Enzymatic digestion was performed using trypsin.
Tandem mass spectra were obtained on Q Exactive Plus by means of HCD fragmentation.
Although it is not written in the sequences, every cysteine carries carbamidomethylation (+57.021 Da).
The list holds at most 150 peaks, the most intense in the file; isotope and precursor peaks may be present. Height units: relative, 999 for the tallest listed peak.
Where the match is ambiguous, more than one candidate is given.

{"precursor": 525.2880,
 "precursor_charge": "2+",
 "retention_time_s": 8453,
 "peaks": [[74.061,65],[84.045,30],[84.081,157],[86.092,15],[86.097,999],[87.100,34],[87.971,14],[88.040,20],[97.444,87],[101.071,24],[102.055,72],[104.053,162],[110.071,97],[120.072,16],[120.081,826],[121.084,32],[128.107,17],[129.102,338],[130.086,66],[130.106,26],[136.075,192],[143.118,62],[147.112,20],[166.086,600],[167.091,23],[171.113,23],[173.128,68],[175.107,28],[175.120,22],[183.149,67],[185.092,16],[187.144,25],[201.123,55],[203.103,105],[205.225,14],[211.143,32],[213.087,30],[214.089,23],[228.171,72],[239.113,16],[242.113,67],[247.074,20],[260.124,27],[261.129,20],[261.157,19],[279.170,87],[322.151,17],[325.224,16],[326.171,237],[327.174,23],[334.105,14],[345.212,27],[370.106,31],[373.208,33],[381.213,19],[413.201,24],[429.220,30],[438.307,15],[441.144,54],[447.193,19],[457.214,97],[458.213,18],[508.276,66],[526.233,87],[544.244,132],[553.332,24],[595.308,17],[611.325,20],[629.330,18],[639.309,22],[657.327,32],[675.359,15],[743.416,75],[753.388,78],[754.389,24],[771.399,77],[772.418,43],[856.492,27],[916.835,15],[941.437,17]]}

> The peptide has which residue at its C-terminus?
That is phenylalanine (F).

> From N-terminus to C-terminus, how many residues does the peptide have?
9 residues.

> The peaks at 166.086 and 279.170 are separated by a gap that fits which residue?
Gap 113.084: leucine or isoleucine (L/I), residue mass 113.084.

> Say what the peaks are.
  166.09 y1
  279.17 y2
  228.17 b2
  325.22 b3
  438.31 b4
  553.33 b5
  771.40 b7
  211.14 b2-NH3
  753.39 b7-H2O
  743.42 a7
  173.13 int. SL-CO
  201.12 int. SL
  247.07 int. DM
  326.17 int. PLD
  334.11 int. DMS
  447.19 int. LDMS
  457.21 int. PLDM
  544.24 int. PLDMS
  657.33 int. PLDMSL
  84.08 Imm-K-NH3
  86.10 Imm-L/I
  88.04 Imm-D
  104.05 Imm-M
  120.08 Imm-F
  87.10 Imm-L/I 13C
  121.08 Imm-F 13C
  167.09 y1 13C
  327.17 int. PLD 13C
  458.21 int. PLDM 13C
  754.39 b7-H2O 13C

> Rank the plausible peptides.
KVPLDMSLF [0.99]

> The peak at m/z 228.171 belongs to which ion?
m/z 228.171 corresponds to b2, i.e. the first 2 residues (KV), charge 1+.

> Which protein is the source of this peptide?
Unconventional myosin-Va (Myo5a, Q99104), residues 1147 to 1155.

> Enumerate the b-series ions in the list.
b2, b3, b4, b5 and b7.